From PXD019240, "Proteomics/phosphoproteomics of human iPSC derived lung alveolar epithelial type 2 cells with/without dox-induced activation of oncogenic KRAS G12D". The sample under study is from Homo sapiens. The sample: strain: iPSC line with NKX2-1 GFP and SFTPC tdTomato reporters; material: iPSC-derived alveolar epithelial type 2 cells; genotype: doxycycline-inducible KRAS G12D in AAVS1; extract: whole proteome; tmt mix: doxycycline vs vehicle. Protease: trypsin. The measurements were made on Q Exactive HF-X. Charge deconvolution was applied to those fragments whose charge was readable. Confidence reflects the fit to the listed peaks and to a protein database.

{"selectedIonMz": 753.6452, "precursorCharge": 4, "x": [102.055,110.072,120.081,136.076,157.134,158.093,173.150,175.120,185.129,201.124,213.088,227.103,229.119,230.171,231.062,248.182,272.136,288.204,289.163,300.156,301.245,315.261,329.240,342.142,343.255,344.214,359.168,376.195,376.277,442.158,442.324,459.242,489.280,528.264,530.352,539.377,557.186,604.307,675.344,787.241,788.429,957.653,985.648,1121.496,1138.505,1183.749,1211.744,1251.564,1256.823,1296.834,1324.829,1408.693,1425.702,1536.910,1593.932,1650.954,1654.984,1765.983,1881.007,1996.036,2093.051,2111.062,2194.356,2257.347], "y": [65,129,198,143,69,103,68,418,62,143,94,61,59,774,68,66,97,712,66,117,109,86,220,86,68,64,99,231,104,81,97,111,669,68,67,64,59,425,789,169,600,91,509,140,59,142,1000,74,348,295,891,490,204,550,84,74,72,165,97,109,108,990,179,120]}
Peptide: (tmt)-VLGEK(tmt)PELPDGGDDDDIIADISNR
Chance of being right: 0.99
Formula: C123[13C]8H213N31[15N]2O47
Theoretical neutral mass: 3010.5501 Da
Precursor error: +0.5 ppm
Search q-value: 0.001
Protein: Scinderin (SCIN, Q9Y6U3)
Protein positions: 223-246
Protein's organism: Homo sapiens
Observed mass: 3010.552 Da
Order not shown by the fragments: G3-K5, P6-E7, P9-D10
Ions assigned:
- 175.120: y1
- 289.163: y2
- 376.195: y3
- 489.280: y4
- 604.307: y5
- 675.344: y6
- 788.429: y7
- 329.240: b1
- 442.324: b2
- 985.648: b5
- 1211.744: b7
- 1324.829: b8
- 1536.910: b10
- 1593.932: b11
- 1650.954: b12
- 1765.983: b13
- 1881.007: b14
- 1996.036: b15
- 2111.062: b16
- 158.093: y1-17
- 272.136: y2-17
- 359.168: y3-17
- 2093.051: b16-18
- 301.245: a1
- 957.653: a5
- 1183.749: a7
- 1296.834: a8
- 157.134: internal IA-28
- 185.129: internal IA
- 201.124: internal IS
- 213.088: internal PD
- 227.103: internal PE
- 229.119: internal DI
- 231.062: internal DD
- 300.156: internal LGE
- 442.158: internal PDGGD
- 557.186: internal PDGGDD
- 102.055: E immonium
- 230.171: tag ion